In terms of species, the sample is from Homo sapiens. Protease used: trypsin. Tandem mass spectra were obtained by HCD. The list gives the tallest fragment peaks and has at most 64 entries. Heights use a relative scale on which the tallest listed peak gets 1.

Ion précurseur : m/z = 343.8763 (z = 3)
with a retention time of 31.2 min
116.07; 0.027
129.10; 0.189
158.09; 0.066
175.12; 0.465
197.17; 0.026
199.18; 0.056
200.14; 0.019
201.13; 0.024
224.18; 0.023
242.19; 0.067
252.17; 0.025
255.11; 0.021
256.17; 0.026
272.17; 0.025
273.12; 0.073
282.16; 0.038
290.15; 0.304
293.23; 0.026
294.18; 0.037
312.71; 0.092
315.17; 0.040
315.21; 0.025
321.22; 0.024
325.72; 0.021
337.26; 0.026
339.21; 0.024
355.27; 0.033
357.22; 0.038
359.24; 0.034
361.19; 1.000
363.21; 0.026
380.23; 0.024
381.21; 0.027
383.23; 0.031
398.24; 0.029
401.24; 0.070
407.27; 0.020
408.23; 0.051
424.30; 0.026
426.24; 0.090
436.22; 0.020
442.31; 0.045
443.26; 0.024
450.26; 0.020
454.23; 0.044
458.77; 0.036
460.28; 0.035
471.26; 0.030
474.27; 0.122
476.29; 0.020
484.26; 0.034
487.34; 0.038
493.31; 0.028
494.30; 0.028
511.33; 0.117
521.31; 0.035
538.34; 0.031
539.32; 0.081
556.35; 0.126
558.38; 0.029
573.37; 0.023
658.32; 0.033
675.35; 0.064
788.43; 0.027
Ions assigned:
- 158.09: y1-NH3
- 175.12: y1
- 201.13: int(LS)
- 224.18: b2-H2O
- 242.19: b2
- 273.12: y2-NH3
- 290.15: y2
- 315.17: int(LSN)
- 337.26: b3-H2O
- 355.27: b3
- 361.19: y3
- 424.30: b4-H2O
- 442.31: b4
- 450.26: y8-NH3++
- 458.77: y8++
- 474.27: y4
- 538.34: b5-H2O
- 539.32: b5-NH3
- 556.35: b5
- 658.32: y6-NH3
- 675.35: y6
- 788.43: y7
Sequences that fit:
1. LKLSNIADR, confident, 99%
Mods: none
Molecular formula: C44H80N14O14
Monoisotopic mass: 1028.5978 Da
Bonds covered: 8 of 8
Source protein: tRNA wybutosine-synthesizing protein 2 homolog (TRMT12, Q53H54)